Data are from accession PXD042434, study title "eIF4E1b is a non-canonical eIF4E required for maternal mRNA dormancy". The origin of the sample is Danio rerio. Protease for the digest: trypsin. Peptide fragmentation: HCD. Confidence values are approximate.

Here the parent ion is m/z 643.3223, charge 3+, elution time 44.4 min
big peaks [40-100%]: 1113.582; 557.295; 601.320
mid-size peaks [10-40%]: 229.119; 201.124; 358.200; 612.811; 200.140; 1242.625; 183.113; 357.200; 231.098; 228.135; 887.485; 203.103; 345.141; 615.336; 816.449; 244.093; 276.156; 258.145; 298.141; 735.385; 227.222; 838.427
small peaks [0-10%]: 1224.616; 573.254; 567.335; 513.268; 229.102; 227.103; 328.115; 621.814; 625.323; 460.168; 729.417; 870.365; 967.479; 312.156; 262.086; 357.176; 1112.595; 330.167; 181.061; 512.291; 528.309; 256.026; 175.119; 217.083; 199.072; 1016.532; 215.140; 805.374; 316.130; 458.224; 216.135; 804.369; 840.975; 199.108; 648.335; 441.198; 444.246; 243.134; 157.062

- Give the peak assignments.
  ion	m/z
y2	276.156
y3(2+)	203.103
y5	601.320
y6	729.417
y7	816.449
y8	887.485
y8(2+)	444.246
y9	1016.532
y10	1113.582
y10(2+)	557.295
y11	1242.625
y11(2+)	621.814
y13(2+)	735.385
b2	229.119
b3	330.167
b5	573.254
y2-H2O	258.145
y11-H2O	1224.616
y11-H2O(2+)	612.811
b3-H2O	312.156
b4-H2O	441.198
a2	201.124
int(DT-H2O)	199.072
int(EP-CO)	199.108
int(NI-CO)	200.140
int(IE-CO)	215.140
int(SK)	216.135
int(DT)	217.083
int(EP)	227.103
int(NI)	228.135
int(TE)	231.098
int(IE)	243.134
int(EN)	244.093
int(PEA)	298.141
int(TEN)	345.141
int(ENI)	357.176
int(TENI)	458.224
int(DTEN)	460.168
int(PEASK)	513.268

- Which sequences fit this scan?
  LDTENIEPEASKPVEQ[+0.9840]K
P(correct): 0.99

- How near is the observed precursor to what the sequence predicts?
  The calculated m/z is 643.3213, so the error is +1.5 ppm.

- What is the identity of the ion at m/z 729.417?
  The ion observed at m/z 729.417 is y6. It represents the last 6 residues (KPVEQK), charge 1+.